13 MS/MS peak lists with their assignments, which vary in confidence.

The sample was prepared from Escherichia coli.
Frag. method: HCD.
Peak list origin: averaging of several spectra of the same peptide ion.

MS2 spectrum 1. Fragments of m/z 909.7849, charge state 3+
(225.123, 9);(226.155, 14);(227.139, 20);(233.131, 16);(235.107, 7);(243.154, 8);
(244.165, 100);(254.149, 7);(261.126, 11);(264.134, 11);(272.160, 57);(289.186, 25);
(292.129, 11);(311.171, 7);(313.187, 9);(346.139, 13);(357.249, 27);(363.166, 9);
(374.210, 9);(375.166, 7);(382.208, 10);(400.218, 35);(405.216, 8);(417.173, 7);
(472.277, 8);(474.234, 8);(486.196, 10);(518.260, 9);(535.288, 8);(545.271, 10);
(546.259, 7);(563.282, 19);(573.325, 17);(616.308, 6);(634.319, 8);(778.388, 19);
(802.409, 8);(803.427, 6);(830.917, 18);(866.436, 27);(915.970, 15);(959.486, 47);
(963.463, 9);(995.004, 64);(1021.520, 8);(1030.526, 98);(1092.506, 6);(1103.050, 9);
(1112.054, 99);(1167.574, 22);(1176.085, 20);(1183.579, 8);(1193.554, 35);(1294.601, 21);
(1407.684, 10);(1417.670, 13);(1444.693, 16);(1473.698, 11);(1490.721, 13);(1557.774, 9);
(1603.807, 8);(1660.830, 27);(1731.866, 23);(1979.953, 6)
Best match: SALQYAAS[+57.0215]VAGLMITT[+57.0215]ECMVTDLPK
Posterior probability: 99%
Theoretical neutral mass: 2726.3329 Da | Species: Escherichia coli | Order taken from the database: S1-L3, A7-M13, T16-C18, M19-V20, P24-K25
Fragment matches: 244.17 [y2], 272.16 [b3], 400.22 [b4], 1193.55 [y10], 357.25 [y3], 1294.60 [y11], 227.14 [y2-NH3], 563.28 [b5], 573.33 [y5], 226.16 [y2-H2O], 1407.68 [y12], 545.27 [b5-H2O], 382.21 [b4-H2O], 313.19 [int ALQ], 363.17 [int QYA], 472.28 [y4], 634.32 [b6], 405.22 [int LQY], 535.29 [a5], 254.15 [b3-H2O], 546.26 [b5-NH3], 616.31 [b6-H2O], 803.43 [y7]

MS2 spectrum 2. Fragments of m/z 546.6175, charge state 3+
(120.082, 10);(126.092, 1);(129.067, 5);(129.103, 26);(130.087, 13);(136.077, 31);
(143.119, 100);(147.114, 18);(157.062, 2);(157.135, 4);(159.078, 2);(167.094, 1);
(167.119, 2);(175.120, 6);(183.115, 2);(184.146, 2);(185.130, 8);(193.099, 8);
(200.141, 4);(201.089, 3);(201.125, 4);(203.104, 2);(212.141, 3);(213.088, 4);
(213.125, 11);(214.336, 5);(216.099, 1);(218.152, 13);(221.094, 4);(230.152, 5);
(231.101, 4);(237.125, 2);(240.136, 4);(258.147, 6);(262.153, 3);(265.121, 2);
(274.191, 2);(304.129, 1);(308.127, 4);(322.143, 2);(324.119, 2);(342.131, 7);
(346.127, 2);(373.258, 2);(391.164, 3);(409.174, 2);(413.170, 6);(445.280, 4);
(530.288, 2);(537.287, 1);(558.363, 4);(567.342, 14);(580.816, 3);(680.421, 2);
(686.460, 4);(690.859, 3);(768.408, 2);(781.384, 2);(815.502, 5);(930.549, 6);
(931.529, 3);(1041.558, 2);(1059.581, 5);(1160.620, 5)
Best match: LSGY[+57.0215]TEDEKLNIAK
Posterior probability: 99%
Theoretical neutral mass: 1636.8308 Da | Species: Escherichia coli | Order taken from the database: L1-S2, E6-D7, N11-I12
Fragment matches: 136.08 [immonium Y], 129.10 [y1-H2O], 147.11 [y1], 130.09 [y1-NH3], 218.15 [y2], 258.15 [b3], 1160.62 [y10], 815.50 [y7], 1059.58 [y9], 230.15 [a3], 445.28 [y4], 558.36 [y5], 240.14 [b3-H2O], 200.14 [y2-H2O], 201.13 [b2], 686.46 [y6], 690.86 [y11(2+)], 580.82 [y10(2+)], 183.12 [b2-H2O], 1041.56 [y9-H2O], 346.13 [int TED], 530.29 [y9(2+)]

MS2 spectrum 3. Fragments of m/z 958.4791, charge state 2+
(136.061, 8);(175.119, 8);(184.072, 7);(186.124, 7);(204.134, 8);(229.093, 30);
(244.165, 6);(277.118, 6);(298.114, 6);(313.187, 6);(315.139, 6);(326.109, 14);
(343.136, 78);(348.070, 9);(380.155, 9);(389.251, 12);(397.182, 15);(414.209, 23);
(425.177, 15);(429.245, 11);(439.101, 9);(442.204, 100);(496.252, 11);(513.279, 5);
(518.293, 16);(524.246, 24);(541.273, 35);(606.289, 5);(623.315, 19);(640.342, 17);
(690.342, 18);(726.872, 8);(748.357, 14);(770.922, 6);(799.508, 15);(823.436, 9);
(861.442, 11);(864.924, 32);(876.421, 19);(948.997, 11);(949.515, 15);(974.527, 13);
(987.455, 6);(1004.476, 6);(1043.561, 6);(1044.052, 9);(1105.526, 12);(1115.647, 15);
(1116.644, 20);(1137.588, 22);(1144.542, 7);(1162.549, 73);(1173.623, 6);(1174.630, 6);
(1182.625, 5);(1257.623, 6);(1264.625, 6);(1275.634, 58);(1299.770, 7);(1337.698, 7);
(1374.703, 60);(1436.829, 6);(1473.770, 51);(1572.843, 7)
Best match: [+58.0055]-GNNVVVLGTQWGDEGKGK
Posterior probability: 99%
Theoretical neutral mass: 1914.9436 Da | Species: Escherichia coli | Order taken from the database: G1-N3, G12-D13, G15-K16, G17-K18
Fragment matches: 1162.55 [y11], 1374.70 [y13], 1275.63 [y12], 1473.77 [y14], 524.25 [b5-H2O], 876.42 [y8], 623.32 [b6-H2O], 690.34 [y7], 518.29 [y5], 425.18 [b4-H2O], 326.11 [b3-H2O], 1105.53 [y10], 389.25 [y4], 204.13 [y2], 1144.54 [y11-H2O], 1572.84 [y15], 186.12 [y2-H2O], 313.19 [int NVV], 987.46 [y9-NH3], 1257.62 [y12-H2O], 1004.48 [y9]

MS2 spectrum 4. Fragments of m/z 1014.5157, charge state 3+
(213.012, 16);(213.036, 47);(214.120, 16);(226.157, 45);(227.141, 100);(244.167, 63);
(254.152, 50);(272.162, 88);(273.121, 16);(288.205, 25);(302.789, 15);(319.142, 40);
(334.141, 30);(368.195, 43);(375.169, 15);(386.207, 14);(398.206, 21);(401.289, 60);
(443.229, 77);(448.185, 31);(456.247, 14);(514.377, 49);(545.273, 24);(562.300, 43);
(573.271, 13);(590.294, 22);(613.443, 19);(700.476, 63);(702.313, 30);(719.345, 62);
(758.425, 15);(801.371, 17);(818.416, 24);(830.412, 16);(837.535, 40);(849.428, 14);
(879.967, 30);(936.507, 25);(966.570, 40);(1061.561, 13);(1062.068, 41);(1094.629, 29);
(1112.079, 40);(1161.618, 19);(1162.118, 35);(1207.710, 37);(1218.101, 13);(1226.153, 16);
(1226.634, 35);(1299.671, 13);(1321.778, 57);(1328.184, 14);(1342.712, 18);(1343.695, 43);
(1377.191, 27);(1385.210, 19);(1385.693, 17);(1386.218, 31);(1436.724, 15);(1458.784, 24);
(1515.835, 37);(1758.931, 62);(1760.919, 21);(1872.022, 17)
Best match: [+58.0055]-LTNGFEVTSYIGGEGHNLQEHSVILIR
Posterior probability: 99%
Theoretical neutral mass: 3040.5254 Da | Species: Escherichia coli | Order taken from the database: L1-T2, S9-Y10, G12-E14, G15-H16, I26-R27
Fragment matches: 700.48 [y6], 1758.93 [y16], 401.29 [y3], 1321.78 [y11], 514.38 [y4], 1112.08 [y20(2+)], 319.14 [int NGF], 966.57 [y8], 837.54 [y7], 1207.71 [y10], 1515.84 [y13], 1162.12 [y21(2+) iso1], 448.19 [int NGFE], 1386.22 [y25(2+) iso2], 702.31 [b6-H2O], 334.14 [int GFE], 879.97 [y16(2+)], 1094.63 [y9], 936.51 [y17(2+)], 288.21 [y2], 1385.21 [y25(2+)], 613.44 [y5], 1161.62 [y21(2+)], 1872.02 [y17], 801.37 [b7-H2O], 1385.69 [y25(2+) iso1], 1226.15 [y22(2+)], 273.12 [int TNG], 758.43 [y13(2+)], 1328.18 [y24(2+)], 573.27 [b5-H2O], 1299.67 [y23(2+)], 1061.56 [y19(2+)]

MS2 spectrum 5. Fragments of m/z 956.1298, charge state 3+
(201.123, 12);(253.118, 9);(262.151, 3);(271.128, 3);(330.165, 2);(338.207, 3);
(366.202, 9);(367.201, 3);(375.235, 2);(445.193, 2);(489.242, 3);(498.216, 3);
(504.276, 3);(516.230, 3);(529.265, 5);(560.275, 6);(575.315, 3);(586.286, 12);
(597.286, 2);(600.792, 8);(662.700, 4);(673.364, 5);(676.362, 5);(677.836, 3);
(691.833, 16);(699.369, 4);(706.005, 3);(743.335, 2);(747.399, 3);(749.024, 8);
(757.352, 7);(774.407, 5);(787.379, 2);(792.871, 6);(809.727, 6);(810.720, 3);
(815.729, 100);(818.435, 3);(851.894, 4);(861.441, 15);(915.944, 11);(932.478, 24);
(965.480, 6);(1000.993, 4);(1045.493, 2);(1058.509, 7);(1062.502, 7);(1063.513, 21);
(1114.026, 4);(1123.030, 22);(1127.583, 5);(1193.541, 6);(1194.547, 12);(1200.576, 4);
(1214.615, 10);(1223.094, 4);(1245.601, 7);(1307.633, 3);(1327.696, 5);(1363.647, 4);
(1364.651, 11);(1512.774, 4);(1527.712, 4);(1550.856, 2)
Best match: IEAWISGNGCVPIYGLMEDAATAEISR
Posterior probability: 90%
Theoretical neutral mass: 2865.3677 Da | Species: Escherichia coli | Order taken from the database: I1-Y14, G15-L16, E18-D19, S26-R27
Fragment matches: 1062.50 [y10], 1193.54 [y11], 676.36 [y6], 1363.65 [y13], 747.40 [y7], 262.15 [y2], 575.32 [y5], 818.44 [y8], 504.28 [y4], 375.24 [y3]

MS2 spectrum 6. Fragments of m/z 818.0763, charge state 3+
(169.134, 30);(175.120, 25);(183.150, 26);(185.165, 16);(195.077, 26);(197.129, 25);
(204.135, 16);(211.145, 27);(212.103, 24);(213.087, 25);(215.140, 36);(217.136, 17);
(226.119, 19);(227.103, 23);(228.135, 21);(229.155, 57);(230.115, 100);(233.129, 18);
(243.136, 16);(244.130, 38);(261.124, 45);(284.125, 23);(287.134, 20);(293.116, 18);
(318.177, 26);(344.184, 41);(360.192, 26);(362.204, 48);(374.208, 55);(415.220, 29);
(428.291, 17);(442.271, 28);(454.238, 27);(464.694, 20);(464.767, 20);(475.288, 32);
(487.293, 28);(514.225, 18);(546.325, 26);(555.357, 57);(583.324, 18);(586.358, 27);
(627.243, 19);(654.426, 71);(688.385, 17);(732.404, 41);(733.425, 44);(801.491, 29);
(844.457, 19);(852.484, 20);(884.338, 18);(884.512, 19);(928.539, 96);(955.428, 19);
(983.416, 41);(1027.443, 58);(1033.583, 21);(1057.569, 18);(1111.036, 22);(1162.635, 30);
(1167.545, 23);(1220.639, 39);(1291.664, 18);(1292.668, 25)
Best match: TQGAAAF[+44.9851]EGAVIAYEPVWAIGTGK
Posterior probability: 90%
Theoretical neutral mass: 2451.2070 Da | Species: Escherichia coli | Order taken from the database: T1-Q2, A4-I12, P16-V17, G21-T22, G23-K24
Fragment matches: 230.12 [b2], 362.20 [y4], 732.40 [y7], 1220.64 [y11], 475.29 [y5], 546.33 [y6], 213.09 [b2-NH3], 1292.67 [y12 iso1], 212.10 [b2-H2O], 228.14 [int GAV], 464.77 [y9(2+)], 287.13 [b3], 1291.66 [y12], 1057.57 [y10], 204.14 [y2]

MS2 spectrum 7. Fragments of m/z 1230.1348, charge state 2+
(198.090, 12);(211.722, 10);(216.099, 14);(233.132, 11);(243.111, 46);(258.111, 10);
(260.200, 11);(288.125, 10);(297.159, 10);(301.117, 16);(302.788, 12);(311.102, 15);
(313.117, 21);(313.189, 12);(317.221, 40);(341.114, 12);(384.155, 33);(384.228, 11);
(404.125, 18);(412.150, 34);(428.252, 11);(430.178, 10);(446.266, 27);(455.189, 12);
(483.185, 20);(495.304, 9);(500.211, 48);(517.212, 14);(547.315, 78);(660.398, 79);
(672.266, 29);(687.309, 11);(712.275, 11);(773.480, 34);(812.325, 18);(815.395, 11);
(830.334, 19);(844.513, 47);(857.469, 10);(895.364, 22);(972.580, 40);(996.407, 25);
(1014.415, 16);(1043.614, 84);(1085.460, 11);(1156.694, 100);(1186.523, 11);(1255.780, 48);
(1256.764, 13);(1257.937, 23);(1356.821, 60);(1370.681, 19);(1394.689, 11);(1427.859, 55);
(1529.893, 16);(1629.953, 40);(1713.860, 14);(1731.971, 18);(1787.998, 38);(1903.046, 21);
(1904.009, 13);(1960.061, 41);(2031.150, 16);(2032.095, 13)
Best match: [+57.0215]-ANDAAGDGTTTATVLAQAIITEGLK
Posterior probability: 55%
Other possibilities: AND[+57.0215]AAGDGTTTATVLAQAIITEGLK 40%
The site of the modification is ambiguous.
Species: Escherichia coli
Fragment matches (first sequence): 1156.69 [y11], 1043.61 [y10], 660.40 [y6], 547.32 [y5], 1356.82 [y13], 1427.86 [y14], 1255.78 [y12], 500.21 [b5], 844.51 [y8], 243.11 [b2], 1960.06 [y20], 972.58 [y9], 1629.95 [y16], 317.22 [y3], 1788.00 [y18], 773.48 [y7], 412.15 [b4-NH3], 672.27 [b7], 446.27 [y4], 1903.05 [y19], 483.19 [b5-NH3], 830.33 [b9], 812.33 [b9-H2O], 2031.15 [y21], 301.12 [int NDA], 1014.42 [b11-H2O], 1256.76 [y12 iso1], 313.19 [int LAQ], 341.11 [b3-NH3], 1085.46 [b12-H2O], 260.20 [y2], 428.25 [y4-H2O], 1186.52 [b13-H2O], 384.23 [int LAQA], 288.13 [int TEG], 258.11 [int DAA]

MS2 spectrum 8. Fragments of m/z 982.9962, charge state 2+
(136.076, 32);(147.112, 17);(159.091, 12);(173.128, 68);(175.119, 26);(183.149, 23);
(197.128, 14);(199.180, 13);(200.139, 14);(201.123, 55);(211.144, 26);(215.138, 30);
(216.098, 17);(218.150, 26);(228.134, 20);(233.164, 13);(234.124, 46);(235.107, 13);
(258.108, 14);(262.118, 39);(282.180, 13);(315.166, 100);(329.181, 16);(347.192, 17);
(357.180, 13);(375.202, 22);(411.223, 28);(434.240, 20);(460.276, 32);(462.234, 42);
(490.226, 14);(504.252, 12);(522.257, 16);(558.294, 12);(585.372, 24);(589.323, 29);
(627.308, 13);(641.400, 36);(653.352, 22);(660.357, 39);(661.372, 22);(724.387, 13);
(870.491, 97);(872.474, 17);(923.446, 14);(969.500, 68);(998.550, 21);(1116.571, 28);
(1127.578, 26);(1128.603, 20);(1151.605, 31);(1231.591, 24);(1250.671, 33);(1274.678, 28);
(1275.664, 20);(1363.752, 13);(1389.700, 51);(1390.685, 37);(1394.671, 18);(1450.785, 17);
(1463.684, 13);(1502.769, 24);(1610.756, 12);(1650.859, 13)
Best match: SLNF[+0.9840]LDFEQPIAELEAK
Posterior probability: 99%
Theoretical neutral mass: 1963.9779 Da | Species: Escherichia coli | Order taken from the database: S1-L2, P10-I11
Fragment matches: 315.17 [b3], 870.49 [y8], 173.13 [a2], 201.12 [b2], 1389.70 [y12], 660.36 [y6], 1390.69 [y12 iso1], 460.28 [y4], 589.32 [y5], 1274.68 [y11], 411.22 [int PIAE], 1127.58 [y10], 218.15 [y2], 1502.77 [y13], 653.35 [int PIAELE], 998.55 [y9], 1275.66 [y11 iso1], 347.19 [y3], 147.11 [y1], 329.18 [y3-H2O], 200.14 [y2-H2O], 282.18 [int PIA], 558.29 [b5-H2O]

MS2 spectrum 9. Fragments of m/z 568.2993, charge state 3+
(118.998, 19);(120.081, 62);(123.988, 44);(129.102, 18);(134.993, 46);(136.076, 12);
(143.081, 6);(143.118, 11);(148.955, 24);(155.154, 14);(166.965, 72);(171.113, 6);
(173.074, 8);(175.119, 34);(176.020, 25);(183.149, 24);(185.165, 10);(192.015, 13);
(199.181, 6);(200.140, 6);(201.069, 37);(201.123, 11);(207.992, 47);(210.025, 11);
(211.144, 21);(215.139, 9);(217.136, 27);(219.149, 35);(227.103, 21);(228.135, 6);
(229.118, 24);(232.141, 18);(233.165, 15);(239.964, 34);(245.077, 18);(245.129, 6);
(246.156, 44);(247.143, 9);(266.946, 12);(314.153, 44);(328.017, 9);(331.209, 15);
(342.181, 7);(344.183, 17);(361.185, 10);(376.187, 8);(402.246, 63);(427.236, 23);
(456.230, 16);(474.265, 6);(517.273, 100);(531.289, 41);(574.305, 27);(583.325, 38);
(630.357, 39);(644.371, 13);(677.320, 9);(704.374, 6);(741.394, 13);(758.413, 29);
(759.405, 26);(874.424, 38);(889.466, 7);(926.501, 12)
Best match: AAPCIIFIDEIDAVGR
Posterior probability: 99%
Theoretical neutral mass: 1701.8760 Da | Species: Escherichia coli | Order taken from the database: P3-I5, I6-I8
Fragment matches: 517.27 [y5], 402.25 [y4], 120.08 [immonium F], 314.15 [int PCI], 630.36 [y6], 874.42 [y8], 175.12 [y1], 574.31 [int PCIIF], 759.41 [y7], 427.24 [int PCII], 232.14 [y2], 456.23 [b5], 331.21 [y3], 741.39 [y7-H2O], 376.19 [int FID], 143.08 [b2], 228.14 [int AVG]

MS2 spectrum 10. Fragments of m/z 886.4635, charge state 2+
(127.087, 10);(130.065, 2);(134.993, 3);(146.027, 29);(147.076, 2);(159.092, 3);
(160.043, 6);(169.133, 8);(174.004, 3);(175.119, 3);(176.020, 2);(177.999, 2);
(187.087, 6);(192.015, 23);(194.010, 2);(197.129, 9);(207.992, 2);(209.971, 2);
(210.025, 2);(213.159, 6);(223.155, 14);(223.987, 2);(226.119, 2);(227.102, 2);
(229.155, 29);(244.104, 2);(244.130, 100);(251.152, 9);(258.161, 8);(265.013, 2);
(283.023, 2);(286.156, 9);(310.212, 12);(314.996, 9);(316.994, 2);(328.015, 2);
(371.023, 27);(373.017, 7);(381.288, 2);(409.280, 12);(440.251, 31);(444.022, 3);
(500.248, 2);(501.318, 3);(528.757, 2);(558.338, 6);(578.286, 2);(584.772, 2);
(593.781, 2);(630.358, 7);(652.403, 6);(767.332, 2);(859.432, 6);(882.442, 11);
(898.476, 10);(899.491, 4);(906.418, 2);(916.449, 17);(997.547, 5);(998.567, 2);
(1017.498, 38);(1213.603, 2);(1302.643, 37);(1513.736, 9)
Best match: KGQRVWTGGGDEAALAR
Posterior probability: 90%
Theoretical neutral mass: 1770.9125 Da | Species: Escherichia coli | Order taken from the database: K1-R4, V5-W6, G9-D11, A13-A16
Fragment matches: 1017.50 [y11], 1302.64 [y13], 916.45 [y10], 630.36 [y6], 859.43 [y9], 175.12 [y1], 159.09 [immonium W], 501.32 [y5], 500.25 [y11-H2O(2+)], 593.78 [y12-NH3(2+)]

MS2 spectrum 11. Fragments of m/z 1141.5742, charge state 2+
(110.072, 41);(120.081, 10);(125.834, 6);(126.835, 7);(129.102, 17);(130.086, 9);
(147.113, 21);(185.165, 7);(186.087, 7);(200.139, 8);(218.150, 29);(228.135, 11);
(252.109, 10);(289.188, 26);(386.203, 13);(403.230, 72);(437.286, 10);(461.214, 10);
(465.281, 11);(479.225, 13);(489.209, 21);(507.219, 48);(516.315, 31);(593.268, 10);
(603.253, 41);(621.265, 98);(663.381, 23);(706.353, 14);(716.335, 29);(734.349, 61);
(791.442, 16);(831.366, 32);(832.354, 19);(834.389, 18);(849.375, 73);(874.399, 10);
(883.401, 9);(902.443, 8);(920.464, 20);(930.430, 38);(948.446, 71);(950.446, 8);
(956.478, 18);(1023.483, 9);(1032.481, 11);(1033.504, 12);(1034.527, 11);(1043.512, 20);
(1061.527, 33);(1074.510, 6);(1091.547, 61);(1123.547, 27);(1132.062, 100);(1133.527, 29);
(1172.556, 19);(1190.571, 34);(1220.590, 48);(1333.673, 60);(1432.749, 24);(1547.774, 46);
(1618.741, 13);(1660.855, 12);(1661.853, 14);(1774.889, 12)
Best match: [+71.0371]-LGEHNIDVLEGNEQFINAAK
Posterior probability: 99%
Theoretical neutral mass: 2281.1339 Da | Order taken from the database: L1-E3, N12-E13
Fragment matches: 403.23 [y4], 1091.55 [y10], 1333.67 [y12], 1220.59 [y11], 1547.77 [y14], 110.07 [immonium H], 516.32 [y5], 218.15 [y2], 289.19 [y3], 1432.75 [y13], 663.38 [y6], 147.11 [y1], 956.48 [y17(2+)], 129.10 [y1-H2O], 791.44 [y7], 1661.85 [y15 iso1], 386.20 [y4-NH3], 1774.89 [y16], 1660.86 [y15], 1034.53 [y9], 120.08 [immonium F], 130.09 [y1-NH3], 200.14 [y2-H2O]

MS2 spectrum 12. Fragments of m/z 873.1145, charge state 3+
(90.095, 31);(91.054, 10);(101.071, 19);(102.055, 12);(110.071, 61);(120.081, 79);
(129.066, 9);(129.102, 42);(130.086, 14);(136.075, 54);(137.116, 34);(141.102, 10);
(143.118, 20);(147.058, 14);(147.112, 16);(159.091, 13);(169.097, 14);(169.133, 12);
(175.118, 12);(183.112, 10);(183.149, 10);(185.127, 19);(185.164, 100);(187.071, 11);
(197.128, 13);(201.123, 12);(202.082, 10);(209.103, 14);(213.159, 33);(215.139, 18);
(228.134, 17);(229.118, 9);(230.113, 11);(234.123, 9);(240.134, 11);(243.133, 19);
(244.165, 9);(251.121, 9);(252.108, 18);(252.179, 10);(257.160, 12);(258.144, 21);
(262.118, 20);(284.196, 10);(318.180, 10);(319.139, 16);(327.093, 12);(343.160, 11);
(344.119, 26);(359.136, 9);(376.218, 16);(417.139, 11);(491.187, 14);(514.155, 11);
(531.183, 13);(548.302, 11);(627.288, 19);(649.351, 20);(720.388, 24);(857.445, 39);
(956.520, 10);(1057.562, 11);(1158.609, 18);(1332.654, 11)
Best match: VINDNFGIIEGLM[+43.0058]TTVHATTATQK
Posterior probability: 90%
Theoretical neutral mass: 2616.3218 Da | Species: Escherichia coli | Order taken from the database: V1-I2, N3-L12, T20-A21, T22-Q23
Fragment matches: 185.16 [a2], 120.08 [immonium F], 110.07 [immonium H], 129.10 [y1-H2O], 857.45 [y8], 213.16 [b2], 344.12 [int NDN], 720.39 [y7], 258.14 [y2-NH3], 649.35 [y6], 101.07 [immonium Q], 1158.61 [y11], 147.11 [y1], 376.22 [y3], 319.14 [int NFG], 491.19 [int NDNF], 130.09 [y1-NH3], 102.06 [immonium E], 257.16 [y2-H2O], 548.30 [y5], 1332.65 [y12], 343.16 [int IND], 1057.56 [y10], 956.52 [y9], 318.18 [int FGI], 284.20 [int GII]

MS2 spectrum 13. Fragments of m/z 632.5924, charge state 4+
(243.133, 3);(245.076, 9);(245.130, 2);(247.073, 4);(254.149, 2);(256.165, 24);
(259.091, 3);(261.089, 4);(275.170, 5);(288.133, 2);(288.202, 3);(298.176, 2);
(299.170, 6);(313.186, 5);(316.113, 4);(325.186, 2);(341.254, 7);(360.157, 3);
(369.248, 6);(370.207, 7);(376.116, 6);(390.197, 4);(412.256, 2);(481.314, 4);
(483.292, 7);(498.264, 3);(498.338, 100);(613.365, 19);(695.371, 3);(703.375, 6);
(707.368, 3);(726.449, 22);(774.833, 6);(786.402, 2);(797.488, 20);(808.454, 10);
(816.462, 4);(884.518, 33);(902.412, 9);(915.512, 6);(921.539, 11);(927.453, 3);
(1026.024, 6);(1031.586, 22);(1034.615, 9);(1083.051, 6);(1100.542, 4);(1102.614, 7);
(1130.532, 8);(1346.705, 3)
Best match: ALAINPDILLM[+15.9949]DEAFSALDPLIR
Posterior probability: 99%
Theoretical neutral mass: 2526.3404 Da | Species: Escherichia coli | Order taken from the database: A1-A3, P6-D7, M11-E13, P20-L21, I22-R23
Fragment matches: 498.34 [y4], 884.52 [y8], 256.17 [b3], 1031.59 [y9], 726.45 [y6], 797.49 [y7], 613.37 [y5], 921.54 [b9], 808.45 [b8], 1034.62 [b10], 245.08 [int DE], 1102.61 [y10], 341.25 [a4], 483.29 [b5], 369.25 [b4], 299.17 [int AIN], 481.31 [y4-NH3], 316.11 [int DEA], 695.37 [b7], 288.20 [y2], 412.26 [int LAIN], 325.19 [int INP]